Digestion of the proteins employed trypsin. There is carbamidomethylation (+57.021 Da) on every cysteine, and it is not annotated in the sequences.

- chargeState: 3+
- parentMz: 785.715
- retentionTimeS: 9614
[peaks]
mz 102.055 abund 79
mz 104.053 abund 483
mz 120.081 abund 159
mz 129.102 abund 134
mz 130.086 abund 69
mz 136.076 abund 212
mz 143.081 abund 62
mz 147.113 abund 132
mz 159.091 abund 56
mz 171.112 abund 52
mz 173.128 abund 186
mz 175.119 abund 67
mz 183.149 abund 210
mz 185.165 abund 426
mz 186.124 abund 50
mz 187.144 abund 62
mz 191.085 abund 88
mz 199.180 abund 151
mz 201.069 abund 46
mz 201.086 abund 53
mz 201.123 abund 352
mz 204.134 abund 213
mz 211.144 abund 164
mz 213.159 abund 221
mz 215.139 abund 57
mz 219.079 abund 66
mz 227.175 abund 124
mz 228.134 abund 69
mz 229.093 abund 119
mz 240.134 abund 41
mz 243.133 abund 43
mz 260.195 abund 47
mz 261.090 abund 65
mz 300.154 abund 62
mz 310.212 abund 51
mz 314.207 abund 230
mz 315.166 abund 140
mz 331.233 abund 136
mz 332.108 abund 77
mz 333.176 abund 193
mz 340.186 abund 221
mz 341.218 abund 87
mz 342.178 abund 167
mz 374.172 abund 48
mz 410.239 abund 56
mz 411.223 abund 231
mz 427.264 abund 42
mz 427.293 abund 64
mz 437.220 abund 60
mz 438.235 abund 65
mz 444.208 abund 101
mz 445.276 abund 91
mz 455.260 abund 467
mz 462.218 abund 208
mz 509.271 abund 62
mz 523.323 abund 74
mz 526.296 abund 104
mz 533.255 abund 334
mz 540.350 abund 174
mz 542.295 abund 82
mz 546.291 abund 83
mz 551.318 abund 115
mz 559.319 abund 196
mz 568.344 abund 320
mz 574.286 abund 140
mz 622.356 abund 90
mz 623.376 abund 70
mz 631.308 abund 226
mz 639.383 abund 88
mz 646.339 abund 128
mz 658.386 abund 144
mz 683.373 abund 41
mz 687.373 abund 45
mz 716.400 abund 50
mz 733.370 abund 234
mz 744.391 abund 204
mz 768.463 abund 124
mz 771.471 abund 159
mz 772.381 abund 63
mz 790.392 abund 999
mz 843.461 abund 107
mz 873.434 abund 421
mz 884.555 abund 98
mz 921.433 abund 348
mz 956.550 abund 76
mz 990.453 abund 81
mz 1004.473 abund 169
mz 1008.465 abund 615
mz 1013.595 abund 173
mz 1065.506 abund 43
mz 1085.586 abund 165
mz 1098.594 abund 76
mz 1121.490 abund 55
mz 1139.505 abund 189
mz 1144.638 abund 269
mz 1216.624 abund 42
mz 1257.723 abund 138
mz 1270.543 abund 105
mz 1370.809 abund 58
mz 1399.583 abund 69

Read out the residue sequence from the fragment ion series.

Precursor neutral mass is 2354.123 Da (m/z 785.715, charge state 3+).

y-ion series, C-terminus onward, starting at 19.018 (water plus a proton):
y1 147.113: +128.095 = K
y2 204.134: +57.021 = G
y3 333.176: +129.042 = E
y4 462.218: +129.042 = E
y5 533.255: +71.037 = A
y6 646.339: +113.084 = L/I
y7 733.370: +87.031 = S
y8 790.392: +57.022 = G
y9 921.433: +131.041 = M
y10 1008.465: +87.032 = S
y11 1139.505: +131.040 = M
y12 1270.543: +131.038 = M
y13 1399.583: +129.040 = E
Subtract the last y ion from the whole peptide (MH+): 955.55 = an unresolved gap

Starting from a proton (1.007), the b series reads from the N-terminus:
b2 213.159: +212.152 = a gap that fits L/I + V (order open)
b3 310.212: +97.053 = P
b(n) 623.376: +313.164 = an unresolved gap
b(n) 843.461: +220.085 = a gap that fits G + Y (order open)
b(n) 956.550: +113.089 = L/I
b(n) 1085.586: +129.036 = E
b(n) 1216.624: +131.038 = M

Partial sequence: [212.152 Da]P[313.164 Da][220.085 Da]LEMMSMGSLAEEGK. Each L may be isoleucine.

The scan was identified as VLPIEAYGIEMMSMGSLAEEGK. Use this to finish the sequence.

- VL: calculated 212.152, observed 212.152
- IEA: calculated 313.164, observed 313.164
- YG: calculated 220.085, observed 220.085
The peptide's calculated mass is 2354.121 Da.

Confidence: near certain
What each peak is: 102.06 -> imm(E), 104.05 -> imm(M), 129.10 -> y1-18, 130.09 -> y1-17, 136.08 -> imm(Y), 147.11 -> y1, 171.11 -> int GI, 183.15 -> int LP-28, 185.17 -> a2, 186.12 -> y2-18, 191.09 -> int MS-28, 201.07 -> int MS-18, 201.09 -> int EA, 204.13 -> y2, 211.14 -> int LP, 213.16 -> b2, 215.14 -> int IE-28, 219.08 -> int MS, 243.13 -> int IE, 261.09 -> int EM, 300.15 -> int GIE, 310.21 -> b3, 315.17 -> y3-18, 333.18 -> y3, 340.19 -> int PIE, 374.17 -> int IEM, 411.22 -> int PIEA, 444.21 -> y4-18, 462.22 -> y4, 533.26 -> y5, 574.29 -> int PIEAY, 623.38 -> b6, 631.31 -> int PIEAYG, 646.34 -> y6, 733.37 -> y7, 772.38 -> y8-18, 790.39 -> y8, 843.46 -> b8, 921.43 -> y9, 956.55 -> b9, 990.45 -> y10-18, 1008.47 -> y10, 1085.59 -> b10, 1121.49 -> y11-18, 1139.51 -> y11, 1216.62 -> b11, 1270.54 -> y12, 1399.58 -> y13
Probably co-isolated: TVIIMELINNVALK, charge 2, m/z 785.97; its peaks: 201.12 -> b2, 260.20 -> y2, 314.21 -> b3, 331.23 -> y3, 427.29 -> b4, 658.39 -> y6, 687.37 -> b6, 771.47 -> y7, 884.56 -> y8, 1013.60 -> y9, 1144.64 -> y10, 1257.72 -> y11, 1370.81 -> y12